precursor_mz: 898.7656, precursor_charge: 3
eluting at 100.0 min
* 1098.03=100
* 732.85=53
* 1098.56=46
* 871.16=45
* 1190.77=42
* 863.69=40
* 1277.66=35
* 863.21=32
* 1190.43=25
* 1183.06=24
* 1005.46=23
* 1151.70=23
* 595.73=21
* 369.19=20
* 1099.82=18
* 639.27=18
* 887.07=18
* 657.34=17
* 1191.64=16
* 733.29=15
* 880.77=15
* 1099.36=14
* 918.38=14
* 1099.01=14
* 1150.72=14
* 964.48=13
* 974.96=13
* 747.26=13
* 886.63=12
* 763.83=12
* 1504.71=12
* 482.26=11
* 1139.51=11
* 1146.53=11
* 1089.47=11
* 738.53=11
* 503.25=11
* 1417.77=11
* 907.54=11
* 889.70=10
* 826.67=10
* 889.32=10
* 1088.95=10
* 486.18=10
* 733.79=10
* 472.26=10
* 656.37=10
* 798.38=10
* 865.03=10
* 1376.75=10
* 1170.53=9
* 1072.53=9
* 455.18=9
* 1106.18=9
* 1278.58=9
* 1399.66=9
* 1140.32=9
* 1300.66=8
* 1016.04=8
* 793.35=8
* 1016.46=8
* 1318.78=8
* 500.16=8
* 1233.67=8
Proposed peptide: ESLGLPEDKWYVSPETYDYFKK
Assignment confidence: strong
Monoisotopic mass: 2693.2901 Da | Mass error: -5.6 ppm | Matched intensity: 40% | Neutral mass: 2693.275 Da
Peak identities: 369.19: b4-18 | 482.26: b5-18 | 500.16: b5 | 657.34: y15^3 | 732.85: y17^3 | 863.21: y13^2 or y6 | 907.54: b16-18^2 | 964.48: y7 | 1098.03: y17^2 | 1183.06: y19^2 | 1190.77: y9 | 1191.64: y9+i | 1277.66: y10 | 1278.58: y10+i | 1300.66: b11-18 | 1318.78: b11 | 1376.75: y11 | 1417.77: b12 | 1504.71: b13

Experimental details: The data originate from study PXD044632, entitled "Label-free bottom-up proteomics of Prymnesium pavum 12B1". The sample originates from Prymnesium parvum. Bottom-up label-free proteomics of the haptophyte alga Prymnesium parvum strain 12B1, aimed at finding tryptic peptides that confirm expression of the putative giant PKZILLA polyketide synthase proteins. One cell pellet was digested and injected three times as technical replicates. Sample conditions: strain: 12B1; material: lyophilized cell pellet; extract: tryptic peptides (urea/SDS lysate). The digest was prepared with trypsin. Instrument and fragmentation method: Orbitrap Fusion, CID. Expect fragment mass errors of up to 0.5 m/z.